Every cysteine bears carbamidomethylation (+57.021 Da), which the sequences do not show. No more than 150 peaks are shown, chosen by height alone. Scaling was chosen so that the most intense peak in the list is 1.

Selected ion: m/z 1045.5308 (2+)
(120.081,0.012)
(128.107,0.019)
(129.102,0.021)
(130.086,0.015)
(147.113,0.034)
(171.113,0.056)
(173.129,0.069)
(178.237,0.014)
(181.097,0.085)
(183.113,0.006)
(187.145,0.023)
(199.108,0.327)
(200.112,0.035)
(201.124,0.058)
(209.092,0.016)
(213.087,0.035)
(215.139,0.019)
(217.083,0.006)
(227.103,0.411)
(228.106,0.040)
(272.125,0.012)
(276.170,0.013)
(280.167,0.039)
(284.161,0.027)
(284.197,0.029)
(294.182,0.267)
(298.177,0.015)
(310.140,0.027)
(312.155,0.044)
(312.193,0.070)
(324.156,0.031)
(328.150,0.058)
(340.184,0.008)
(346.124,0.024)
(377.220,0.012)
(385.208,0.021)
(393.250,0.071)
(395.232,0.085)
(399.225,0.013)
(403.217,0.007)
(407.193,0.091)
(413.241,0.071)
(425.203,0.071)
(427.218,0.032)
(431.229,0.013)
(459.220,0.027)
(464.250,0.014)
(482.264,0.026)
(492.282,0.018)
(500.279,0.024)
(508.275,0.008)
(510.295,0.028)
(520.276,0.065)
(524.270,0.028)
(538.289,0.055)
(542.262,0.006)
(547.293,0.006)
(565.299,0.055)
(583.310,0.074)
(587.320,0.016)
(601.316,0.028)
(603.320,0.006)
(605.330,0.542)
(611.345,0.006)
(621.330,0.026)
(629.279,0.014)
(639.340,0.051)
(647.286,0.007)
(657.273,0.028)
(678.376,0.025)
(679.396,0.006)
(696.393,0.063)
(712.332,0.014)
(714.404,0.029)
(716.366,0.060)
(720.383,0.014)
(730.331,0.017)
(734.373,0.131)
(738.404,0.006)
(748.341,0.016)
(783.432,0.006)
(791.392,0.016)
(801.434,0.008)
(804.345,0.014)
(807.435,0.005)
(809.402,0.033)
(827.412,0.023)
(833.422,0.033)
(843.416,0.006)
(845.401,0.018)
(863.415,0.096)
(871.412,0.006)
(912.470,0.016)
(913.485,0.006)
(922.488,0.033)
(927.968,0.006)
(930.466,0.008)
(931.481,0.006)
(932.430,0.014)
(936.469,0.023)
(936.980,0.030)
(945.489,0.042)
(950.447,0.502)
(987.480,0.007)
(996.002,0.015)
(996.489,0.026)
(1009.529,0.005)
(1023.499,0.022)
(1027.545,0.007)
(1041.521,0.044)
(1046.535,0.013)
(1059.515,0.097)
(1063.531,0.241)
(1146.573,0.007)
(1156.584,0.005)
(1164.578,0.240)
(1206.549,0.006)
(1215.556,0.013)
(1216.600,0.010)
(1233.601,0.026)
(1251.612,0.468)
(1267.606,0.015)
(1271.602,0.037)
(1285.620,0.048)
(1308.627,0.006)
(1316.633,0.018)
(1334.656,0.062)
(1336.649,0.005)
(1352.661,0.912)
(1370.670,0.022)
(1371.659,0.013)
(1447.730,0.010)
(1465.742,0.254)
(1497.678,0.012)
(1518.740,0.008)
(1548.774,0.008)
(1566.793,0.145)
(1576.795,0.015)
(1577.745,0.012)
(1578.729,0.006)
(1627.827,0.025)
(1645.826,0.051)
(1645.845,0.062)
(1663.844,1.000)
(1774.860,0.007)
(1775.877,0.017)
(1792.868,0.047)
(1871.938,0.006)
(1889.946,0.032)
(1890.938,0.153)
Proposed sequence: VTPEPTITSTISEEPDVFK
Chance of being right: 99%
Modified residues: none | Formula: C93H148N20O34 | Theoretical neutral mass: 2089.0467 Da | Bonds covered: 18 of 18 | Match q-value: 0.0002 | Organism: Trichoplusia ni | Measured neutral mass: 2089.047 Da
Fragment assignments: 1663.844: y15, 1352.661: y12, 605.330: y5, 950.447: y8, 1251.612: y11, 227.103: internal PE, 199.108: internal TP, 294.182: y2, 1465.742: y13, 1063.531: y9, 1164.578: y10, 1566.793: y14, 734.373: y6, 863.415: y7, 181.097: internal TP-H2O, 425.203: internal TPEP, 413.241: internal PTIT, 393.250: y3, 312.193: internal PTI, 173.129: a2, 1334.656: y12-H2O, 716.366: y6-H2O, 201.124: b2, 328.150: internal TPE, 171.113: internal TP-CO, 538.289: internal PEPTI, 1645.826: y15-H2O, 639.340: internal PEPTIT, 312.155: internal PDV, 228.106: internal PE isotope, 280.167: b3-H2O, 200.112: internal TP isotope, 213.087: internal PD, 147.113: y1, 427.218: b4, 1889.946: y17, 324.156: internal PEP, 524.270: b5, 601.316: internal PTITST, 310.140: internal TPE-H2O, 1233.601: y11-H2O, 346.124: internal SEE, 187.145: internal TI-CO, 936.469: y17-H2O²⁺, 129.102: y1-H2O, 215.139: internal TI, 845.401: y7-H2O, 209.092: internal PE-H2O, 587.320: y5-H2O, 996.002: y18²⁺, 298.177: b3, 130.086: y1-NH3, 932.430: y8-H2O, 276.170: y2-H2O, 399.225: a4, 120.081: F immonium, 1447.730: y13-H2O, 1548.774: y14-H2O, 508.275: y4, 1146.573: y10-H2O, 403.217: internal TITS, 987.480: y18-NH3²⁺, 217.083: internal SE, 183.113: b2-H2O, 738.404: b7, 1871.938: y17-H2O, 1009.529: b10-H2O

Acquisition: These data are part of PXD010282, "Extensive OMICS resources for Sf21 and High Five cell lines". The study's record names Spodoptera frugiperda and Trichoplusia ni. Conditions of this sample: strain: High Five; material: cells; extract: tryptic peptides, high pH reversed-phase prefractionated; method: MaxQuant Andromeda peak list, HCD FTMS. The sample was digested using trypsin. Where isotope peaks gave a fragment's charge, it was converted to its singly charged m/z.